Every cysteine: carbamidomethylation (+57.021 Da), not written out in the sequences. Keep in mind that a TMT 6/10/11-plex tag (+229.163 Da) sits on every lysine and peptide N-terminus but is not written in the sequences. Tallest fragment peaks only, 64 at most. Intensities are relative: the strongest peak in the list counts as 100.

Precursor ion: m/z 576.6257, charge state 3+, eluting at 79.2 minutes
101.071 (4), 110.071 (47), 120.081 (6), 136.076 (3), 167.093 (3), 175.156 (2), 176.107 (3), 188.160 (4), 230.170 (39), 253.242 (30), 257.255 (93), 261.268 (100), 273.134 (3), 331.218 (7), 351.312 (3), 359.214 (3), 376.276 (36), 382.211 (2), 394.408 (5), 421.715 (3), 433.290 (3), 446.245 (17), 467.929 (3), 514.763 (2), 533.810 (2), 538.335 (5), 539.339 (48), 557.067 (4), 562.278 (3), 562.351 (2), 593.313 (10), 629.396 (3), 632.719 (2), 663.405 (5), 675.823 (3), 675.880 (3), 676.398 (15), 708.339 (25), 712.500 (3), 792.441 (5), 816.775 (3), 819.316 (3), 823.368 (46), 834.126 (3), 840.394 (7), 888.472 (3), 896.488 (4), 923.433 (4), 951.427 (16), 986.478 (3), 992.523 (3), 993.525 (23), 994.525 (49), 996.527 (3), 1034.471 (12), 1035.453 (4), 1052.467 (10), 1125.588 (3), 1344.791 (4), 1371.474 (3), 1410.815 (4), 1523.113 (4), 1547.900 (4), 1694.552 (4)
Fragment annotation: 376.276 is y1 +K, 539.339 is y2 +Y, 676.398 is y3 +H, 331.218 is b1 +T, 446.245 is b2 +D, 593.313 is b3 +F, 708.339 is b4 +D, 823.368 is b5 +D, 951.427 is b6 +Q, 1052.467 is b7 +T, 888.472 is y5-NH3, 1034.471 is b7-H2O, 1035.453 is b7-NH3, 923.433 is a6, 101.071 is immonium Q, 110.071 is immonium H, 120.081 is immonium F, 136.076 is immonium Y, 230.170 is intact tag
Proposed peptide: TDFDDQTHYK (confidence 0.99)
Modifications: only the fixed ones; Elemental formula: C71[13C]8H116N16[15N]2O25; Theoretical neutral mass: 1726.8568 Da; Mass error: -0.9 ppm; Bonds covered: 9 of 9; From protein: Uncharacterized protein (MGAL_10B077303, A0A8B6DMT7); Residues: 38-47; Species: Mytilus galloprovincialis; Observed mass: 1726.855 Da

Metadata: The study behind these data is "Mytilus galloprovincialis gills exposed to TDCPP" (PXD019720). The sample was taken from Mytilus galloprovincialis. Sample details: run type: fraction series; material: gills; mixed conditions: control, solvent control (acetone) and TDCPP 10 µg/L at 7 and 28 days; extract: high pH reversed-phase peptide fraction; fraction: fraction 3. Digestion enzyme: trypsin. The instrument was LTQ Orbitrap Elite.